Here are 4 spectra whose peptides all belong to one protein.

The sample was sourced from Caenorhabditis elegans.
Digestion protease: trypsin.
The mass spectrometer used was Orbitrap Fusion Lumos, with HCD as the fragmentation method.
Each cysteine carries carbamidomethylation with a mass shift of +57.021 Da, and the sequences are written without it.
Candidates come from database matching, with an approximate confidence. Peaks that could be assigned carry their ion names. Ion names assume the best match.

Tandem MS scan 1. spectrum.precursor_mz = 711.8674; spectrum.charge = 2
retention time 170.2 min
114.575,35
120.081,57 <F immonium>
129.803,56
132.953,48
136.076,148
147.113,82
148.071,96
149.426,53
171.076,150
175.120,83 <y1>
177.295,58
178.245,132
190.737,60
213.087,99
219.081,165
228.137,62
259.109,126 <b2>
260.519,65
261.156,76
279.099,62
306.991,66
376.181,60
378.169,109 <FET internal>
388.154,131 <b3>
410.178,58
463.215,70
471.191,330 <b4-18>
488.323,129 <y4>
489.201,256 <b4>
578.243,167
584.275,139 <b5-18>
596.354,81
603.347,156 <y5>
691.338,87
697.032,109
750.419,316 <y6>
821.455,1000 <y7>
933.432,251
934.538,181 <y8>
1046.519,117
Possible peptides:
  [Gln->pyro-Glu]-QFETIAFDVLTR (99%)

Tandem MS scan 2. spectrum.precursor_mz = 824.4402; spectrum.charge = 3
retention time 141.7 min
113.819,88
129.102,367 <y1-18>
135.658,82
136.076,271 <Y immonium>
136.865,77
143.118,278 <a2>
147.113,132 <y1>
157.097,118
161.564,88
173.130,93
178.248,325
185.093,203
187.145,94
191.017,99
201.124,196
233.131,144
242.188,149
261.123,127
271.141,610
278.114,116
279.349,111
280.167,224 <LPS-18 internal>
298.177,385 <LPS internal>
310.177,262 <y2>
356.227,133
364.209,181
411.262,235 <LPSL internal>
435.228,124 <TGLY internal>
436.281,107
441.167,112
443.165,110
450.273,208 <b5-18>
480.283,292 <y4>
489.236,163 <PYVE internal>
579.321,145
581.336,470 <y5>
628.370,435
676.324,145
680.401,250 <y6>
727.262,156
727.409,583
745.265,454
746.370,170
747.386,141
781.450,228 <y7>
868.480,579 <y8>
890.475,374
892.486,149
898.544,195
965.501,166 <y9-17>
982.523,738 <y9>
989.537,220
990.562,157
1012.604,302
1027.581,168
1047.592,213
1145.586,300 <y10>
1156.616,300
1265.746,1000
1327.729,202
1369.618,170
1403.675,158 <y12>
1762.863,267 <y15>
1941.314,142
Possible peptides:
  GLPSLLKPYVEEYNSTVTGLYK (99%)

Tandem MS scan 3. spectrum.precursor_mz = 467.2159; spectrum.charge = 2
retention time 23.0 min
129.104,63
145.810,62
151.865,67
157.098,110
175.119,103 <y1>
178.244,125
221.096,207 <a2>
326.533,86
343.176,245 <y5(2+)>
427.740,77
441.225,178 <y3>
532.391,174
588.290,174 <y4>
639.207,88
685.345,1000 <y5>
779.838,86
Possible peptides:
  M[Oxidation]TPFHER (99%)

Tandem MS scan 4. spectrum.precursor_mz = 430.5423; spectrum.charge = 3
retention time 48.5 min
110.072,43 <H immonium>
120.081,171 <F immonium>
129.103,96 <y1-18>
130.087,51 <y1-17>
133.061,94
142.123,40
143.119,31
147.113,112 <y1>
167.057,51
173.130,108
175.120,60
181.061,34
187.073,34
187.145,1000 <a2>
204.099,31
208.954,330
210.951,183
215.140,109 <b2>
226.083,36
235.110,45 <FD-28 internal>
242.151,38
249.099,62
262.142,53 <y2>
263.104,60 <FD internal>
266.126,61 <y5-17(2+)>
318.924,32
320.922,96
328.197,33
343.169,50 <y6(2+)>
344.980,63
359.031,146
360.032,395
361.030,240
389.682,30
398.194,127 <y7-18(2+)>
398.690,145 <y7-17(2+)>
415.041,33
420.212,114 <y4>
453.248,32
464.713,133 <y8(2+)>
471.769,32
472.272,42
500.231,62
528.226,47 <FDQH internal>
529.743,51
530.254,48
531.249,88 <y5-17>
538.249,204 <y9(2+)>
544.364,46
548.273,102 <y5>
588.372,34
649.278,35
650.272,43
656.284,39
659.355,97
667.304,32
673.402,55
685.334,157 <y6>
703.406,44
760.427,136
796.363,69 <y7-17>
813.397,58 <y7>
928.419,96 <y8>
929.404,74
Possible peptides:
  TIFDQHQGTDK (99%)

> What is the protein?
Uncharacterized helicase C28H8.3 (C28H8.3, Q09475).